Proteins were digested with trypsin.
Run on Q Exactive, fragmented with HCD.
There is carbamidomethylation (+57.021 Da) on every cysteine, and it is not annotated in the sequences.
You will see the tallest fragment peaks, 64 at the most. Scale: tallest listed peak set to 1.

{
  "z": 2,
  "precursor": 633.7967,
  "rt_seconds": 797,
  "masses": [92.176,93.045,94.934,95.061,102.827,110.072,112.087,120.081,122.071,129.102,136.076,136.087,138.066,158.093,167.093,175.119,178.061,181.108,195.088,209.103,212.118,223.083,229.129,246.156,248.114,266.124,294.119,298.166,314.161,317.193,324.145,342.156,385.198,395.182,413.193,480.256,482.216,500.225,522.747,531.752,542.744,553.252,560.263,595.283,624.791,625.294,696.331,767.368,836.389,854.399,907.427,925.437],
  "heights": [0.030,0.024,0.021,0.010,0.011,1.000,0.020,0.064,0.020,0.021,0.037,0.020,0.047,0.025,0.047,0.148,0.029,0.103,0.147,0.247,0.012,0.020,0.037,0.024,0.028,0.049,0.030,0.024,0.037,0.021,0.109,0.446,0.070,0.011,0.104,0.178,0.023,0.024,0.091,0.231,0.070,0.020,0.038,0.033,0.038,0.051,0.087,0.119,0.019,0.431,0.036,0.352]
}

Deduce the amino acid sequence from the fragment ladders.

Neutral precursor mass: 1265.579 Da, from m/z 633.7967 at charge 2+.

y ladder from the C-terminus, baseline water + proton = 19.018:
y1 175.119: +156.101 = R
y2 246.156: +71.037 = A
y3 317.193: +71.037 = A
y4 480.256: +163.063 = Y
y5 595.283: +115.027 = D
y6 696.331: +101.048 = T
y7 767.368: +71.037 = A
y8 854.399: +87.031 = S
y9 925.437: +71.038 = A
Subtract the last y ion from the whole peptide (MH+): 341.15 = an unresolved gap

b series read N-terminus first; origin at a proton (1.007):
b? 342.156: +341.149 = an unresolved gap
b? 413.193: +71.037 = A
b? 500.225: +87.032 = S

Combined: [341.149]ASATDYAAR. These steps give only the mass of each gap.

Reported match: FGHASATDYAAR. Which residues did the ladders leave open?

- FGH: calculated 341.149, observed 341.149
Whole peptide: calculated 1265.579 Da, measured 1265.579.

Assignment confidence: 99%
Peak identities: 175.119 y1 +R, 246.156 y2 +A, 317.193 y3 +A, 480.256 y4 +Y, 595.283 y5 +D, 696.331 y6 +T, 767.368 y7 +A, 854.399 y8 +S, 925.437 y9 +A, 531.752 y10++ +H, 560.263 y11++ +G, 342.156 b3 +FGH, 413.193 b4 +A, 500.225 b5 +S, 158.093 y1-NH3, 229.129 y2-NH3, 836.389 y8-H2O, 907.427 y9-H2O, 522.747 y10-H2O++, 324.145 b3-H2O, 395.182 b4-H2O, 482.216 b5-H2O, 553.252 b6-H2O, 314.161 a3, 385.198 a4, 624.791 parent-H2O++, 167.093 internal GH-CO, 181.108 internal HA-CO, 195.088 internal GH, 209.103 internal HA, 266.124 internal GHA, 110.072 imm(H), 112.087 imm(R-NH3), 120.081 imm(F), 136.076 imm(Y), 625.294 parent-H2O++ isotope